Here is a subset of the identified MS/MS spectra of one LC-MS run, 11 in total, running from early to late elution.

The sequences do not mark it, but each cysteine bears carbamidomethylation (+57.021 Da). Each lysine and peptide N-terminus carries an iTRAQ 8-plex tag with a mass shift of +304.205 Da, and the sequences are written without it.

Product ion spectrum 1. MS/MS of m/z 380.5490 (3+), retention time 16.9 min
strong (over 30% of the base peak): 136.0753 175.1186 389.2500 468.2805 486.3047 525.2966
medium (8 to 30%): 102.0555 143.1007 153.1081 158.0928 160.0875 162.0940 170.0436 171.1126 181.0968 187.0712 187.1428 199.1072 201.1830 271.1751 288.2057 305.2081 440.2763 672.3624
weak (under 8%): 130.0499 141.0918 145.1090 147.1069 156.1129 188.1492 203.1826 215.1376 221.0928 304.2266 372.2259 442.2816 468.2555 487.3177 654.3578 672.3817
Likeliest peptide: YGEPTLR
Confidence: 0.99
Peak labels: immonium E at 102.0555 | immonium Y at 136.0753 | y1-NH3 at 158.0928 | PT-CO internal at 171.1126 | y1 at 175.1186 | PT-H2O internal at 181.0968 | GE internal at 187.0712 | TL-CO internal at 187.1428 | PT internal at 199.1072 | TL internal at 215.1376 | y2-NH3 at 271.1751 | y2 at 288.2057 | y3-NH3 at 372.2259 | y3 at 389.2500 | a1 at 440.2763 | b1 at 468.2805 | y4 at 486.3047 | b2 at 525.2966 | y6-H2O at 654.3578 | y6 at 672.3624

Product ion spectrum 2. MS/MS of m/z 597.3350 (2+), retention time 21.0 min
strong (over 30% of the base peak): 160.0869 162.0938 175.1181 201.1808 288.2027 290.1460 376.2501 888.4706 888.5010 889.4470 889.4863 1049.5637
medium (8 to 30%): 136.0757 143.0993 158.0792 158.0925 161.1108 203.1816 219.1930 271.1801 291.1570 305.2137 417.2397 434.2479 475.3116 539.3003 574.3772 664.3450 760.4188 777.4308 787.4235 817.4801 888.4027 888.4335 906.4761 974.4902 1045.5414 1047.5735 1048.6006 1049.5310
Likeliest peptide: ETELELR
Confidence: 0.95
Peak labels: y1-NH3 at 158.0925 | y1 at 175.1181 | y2-NH3 at 271.1801 | y2 at 288.2027 | cleaved tag at 305.2137 | y3 at 417.2397 | b1 at 434.2479 | b3 at 664.3450 | y6 at 760.4188 | b4 at 777.4308 | b5-H2O at 888.4706 | b5 at 906.4761

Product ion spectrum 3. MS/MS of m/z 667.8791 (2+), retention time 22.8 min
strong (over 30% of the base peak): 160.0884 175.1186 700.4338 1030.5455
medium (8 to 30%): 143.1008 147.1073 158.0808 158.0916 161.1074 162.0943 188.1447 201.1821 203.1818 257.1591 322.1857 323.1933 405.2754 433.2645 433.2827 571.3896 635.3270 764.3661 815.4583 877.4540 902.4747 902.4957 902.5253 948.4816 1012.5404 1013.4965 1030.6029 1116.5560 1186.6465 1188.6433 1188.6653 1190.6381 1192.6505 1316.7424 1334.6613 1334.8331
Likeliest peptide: QSDELALVR
Confidence: 0.99
Peak labels: y1-NH3 at 158.0916 | y1 at 175.1186 | y2-NH3 at 257.1591 | a1 at 405.2754 | b1 at 433.2645 | y5 at 571.3896 | b3 at 635.3270 | y6 at 700.4338 | b4 at 764.3661 | y7 at 815.4583 | b5 at 877.4540 | y8 at 902.4957 | b6 at 948.4816

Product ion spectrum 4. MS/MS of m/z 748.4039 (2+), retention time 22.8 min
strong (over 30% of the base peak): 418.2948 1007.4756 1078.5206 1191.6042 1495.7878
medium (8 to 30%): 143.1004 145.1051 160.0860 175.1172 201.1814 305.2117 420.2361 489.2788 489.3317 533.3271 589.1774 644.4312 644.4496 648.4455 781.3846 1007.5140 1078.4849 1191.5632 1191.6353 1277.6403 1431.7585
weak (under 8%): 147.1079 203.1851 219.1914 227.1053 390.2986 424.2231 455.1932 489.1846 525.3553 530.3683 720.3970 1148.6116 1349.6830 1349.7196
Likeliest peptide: LAPEYEAAATR
Confidence: 0.99
Peak labels: y1 at 175.1172 | cleaved tag at 305.2117 | a1 at 390.2986 | b1 at 418.2948 | y5 at 489.2788 | b2 at 489.3317 | y7 at 781.3846 | y9 at 1007.4756 | y10 at 1078.5206

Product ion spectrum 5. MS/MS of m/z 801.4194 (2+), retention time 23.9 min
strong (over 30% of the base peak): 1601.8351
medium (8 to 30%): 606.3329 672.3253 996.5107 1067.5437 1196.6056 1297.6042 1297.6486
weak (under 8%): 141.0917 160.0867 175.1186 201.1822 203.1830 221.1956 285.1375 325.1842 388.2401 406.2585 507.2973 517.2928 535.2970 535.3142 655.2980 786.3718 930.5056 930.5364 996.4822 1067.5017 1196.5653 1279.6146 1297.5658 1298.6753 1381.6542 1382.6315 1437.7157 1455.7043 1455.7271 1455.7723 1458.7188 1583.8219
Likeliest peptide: TEAPGYYEVIR
Confidence: 0.90
Peak labels: y1 at 175.1186 | b1 at 406.2585 | b2-H2O at 517.2928 | b2 at 535.2970 | b3 at 606.3329 | y8 at 996.5107 | y9 at 1067.5437 | y10 at 1196.6056 | prec at 1601.8351

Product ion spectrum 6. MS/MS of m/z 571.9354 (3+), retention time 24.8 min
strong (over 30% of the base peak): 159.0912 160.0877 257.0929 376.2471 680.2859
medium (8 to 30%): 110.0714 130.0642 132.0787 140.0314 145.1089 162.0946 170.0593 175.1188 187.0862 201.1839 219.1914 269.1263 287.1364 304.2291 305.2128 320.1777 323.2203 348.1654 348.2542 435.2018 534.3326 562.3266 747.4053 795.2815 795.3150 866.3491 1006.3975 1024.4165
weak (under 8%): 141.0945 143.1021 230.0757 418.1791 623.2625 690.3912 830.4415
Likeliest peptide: AWQGTADGGMMER
Confidence: 0.99
Peak labels: immonium W at 159.0912 | y1 at 175.1188 | DGG internal at 230.0757 | y2-NH3 at 287.1364 | cleaved tag at 305.2128 | a1 at 348.2542 | b1 at 376.2471 | y3-NH3 at 418.1791 | y3 at 435.2018 | a2 at 534.3326 | b2 at 562.3266 | y5 at 623.2625 | y6 at 680.2859 | b3 at 690.3912 | b4 at 747.4053 | y7 at 795.3150 | b5-H2O at 830.4415 | y8 at 866.3491 | y10-H2O at 1006.3975 | y10 at 1024.4165

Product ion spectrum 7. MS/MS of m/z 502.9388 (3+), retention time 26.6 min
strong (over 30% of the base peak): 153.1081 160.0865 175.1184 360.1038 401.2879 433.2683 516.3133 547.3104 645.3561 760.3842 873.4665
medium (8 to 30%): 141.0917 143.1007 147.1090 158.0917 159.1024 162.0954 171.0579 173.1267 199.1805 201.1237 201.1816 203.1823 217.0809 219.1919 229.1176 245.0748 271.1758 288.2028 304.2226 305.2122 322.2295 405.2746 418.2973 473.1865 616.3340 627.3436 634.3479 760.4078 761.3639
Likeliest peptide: QNSLDEDLIR
Confidence: 0.99
Peak labels: y1-NH3 at 158.0917 | SL-CO internal at 173.1267 | y1 at 175.1184 | SL internal at 201.1237 | DE-CO internal at 217.0809 | LD internal at 229.1176 | DE internal at 245.0748 | y2-NH3 at 271.1758 | y2 at 288.2028 | cleaved tag at 305.2122 | DED internal at 360.1038 | y3 at 401.2879 | a1 at 405.2746 | b1 at 433.2683 | LDED internal at 473.1865 | y4 at 516.3133 | b2 at 547.3104 | b3-H2O at 616.3340 | y5-H2O at 627.3436 | b3 at 634.3479 | y5 at 645.3561 | y6 at 760.3842 | y7 at 873.4665

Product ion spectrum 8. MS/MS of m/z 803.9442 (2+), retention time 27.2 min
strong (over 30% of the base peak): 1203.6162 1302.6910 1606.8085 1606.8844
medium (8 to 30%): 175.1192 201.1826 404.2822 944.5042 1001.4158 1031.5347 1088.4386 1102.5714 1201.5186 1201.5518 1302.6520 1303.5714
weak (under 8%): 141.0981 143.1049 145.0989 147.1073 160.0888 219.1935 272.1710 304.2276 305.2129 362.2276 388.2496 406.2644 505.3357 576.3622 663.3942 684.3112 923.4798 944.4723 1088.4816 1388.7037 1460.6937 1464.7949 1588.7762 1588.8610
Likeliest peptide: VTASPQSLCALR
Confidence: 0.90
Peak labels: y1 at 175.1192 | cleaved tag at 305.2129 | b1 at 404.2822 | b2 at 505.3357 | b3 at 576.3622 | b4 at 663.3942 | y8 at 944.5042 | y9 at 1031.5347 | y10 at 1102.5714 | y11 at 1203.6162 | prec at 1606.8844

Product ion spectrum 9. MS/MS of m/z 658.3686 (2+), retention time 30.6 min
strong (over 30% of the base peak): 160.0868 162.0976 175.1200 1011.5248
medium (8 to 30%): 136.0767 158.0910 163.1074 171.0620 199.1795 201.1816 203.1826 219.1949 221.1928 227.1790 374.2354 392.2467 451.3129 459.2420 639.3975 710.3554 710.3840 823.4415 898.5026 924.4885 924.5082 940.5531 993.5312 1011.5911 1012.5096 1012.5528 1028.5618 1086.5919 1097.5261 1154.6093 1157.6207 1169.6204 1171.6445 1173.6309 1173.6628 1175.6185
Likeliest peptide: STLAYGMLR
Confidence: 0.99
Peak labels: immonium Y at 136.0767 | y1-NH3 at 158.0910 | y1 at 175.1200 | b1 at 392.2467 | y4-NH3 at 459.2420 | y6 at 710.3554 | y7 at 823.4415 | y8 at 924.4885

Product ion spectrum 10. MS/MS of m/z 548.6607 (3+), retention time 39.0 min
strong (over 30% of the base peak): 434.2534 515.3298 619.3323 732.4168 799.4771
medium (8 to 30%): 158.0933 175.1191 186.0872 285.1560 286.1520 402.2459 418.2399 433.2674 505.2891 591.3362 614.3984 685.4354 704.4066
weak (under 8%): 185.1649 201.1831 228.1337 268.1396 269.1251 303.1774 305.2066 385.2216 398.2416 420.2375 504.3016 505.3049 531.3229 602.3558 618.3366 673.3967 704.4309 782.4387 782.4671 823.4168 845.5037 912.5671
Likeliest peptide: EANLLNAVIVQR
Confidence: 0.99
Peak labels: y1-NH3 at 158.0933 | y1 at 175.1191 | AN internal at 186.0872 | NL internal at 228.1337 | NAV internal at 285.1560 | y2-NH3 at 286.1520 | y2 at 303.1774 | y3-NH3 at 385.2216 | LNAV internal at 398.2416 | y3 at 402.2459 | b1 at 434.2534 | b2 at 505.2891 | y4 at 515.3298 | a3 at 591.3362 | y5 at 614.3984 | b3 at 619.3323 | y6 at 685.4354 | b4 at 732.4168 | y7 at 799.4771 | b5 at 845.5037 | y8 at 912.5671

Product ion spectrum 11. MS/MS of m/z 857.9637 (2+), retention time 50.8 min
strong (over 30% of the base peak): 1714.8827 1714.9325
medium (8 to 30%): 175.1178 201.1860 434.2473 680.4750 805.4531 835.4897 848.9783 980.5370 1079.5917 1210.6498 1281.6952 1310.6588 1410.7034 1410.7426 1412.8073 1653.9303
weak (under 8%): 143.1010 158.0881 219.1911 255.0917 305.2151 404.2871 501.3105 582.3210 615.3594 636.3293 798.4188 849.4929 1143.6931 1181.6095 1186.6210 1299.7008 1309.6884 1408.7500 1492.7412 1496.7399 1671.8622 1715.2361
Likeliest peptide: EAMVAFFNAAIAR
Confidence: 0.99
Peak labels: y1 at 175.1178 | b1 at 434.2473 | y5 at 501.3105 | y6 at 615.3594 | b3 at 636.3293 | y9 at 980.5370 | y10 at 1079.5917 | y11 at 1210.6498 | y12 at 1281.6952

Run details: Sample: Mus musculus. The sample: material: cultured fibroblast cells; time: 24 h treatment; medium: DMEM with 10% fetal bovine serum; mixed in run: normal NIH-3T3 and Ras-transformed NIH-3T3 cells treated with vehicle (DMSO), geldanamycin, PU-H71 or pochoxime A. Enzyme: trypsin. Recorded on TripleTOF 5600.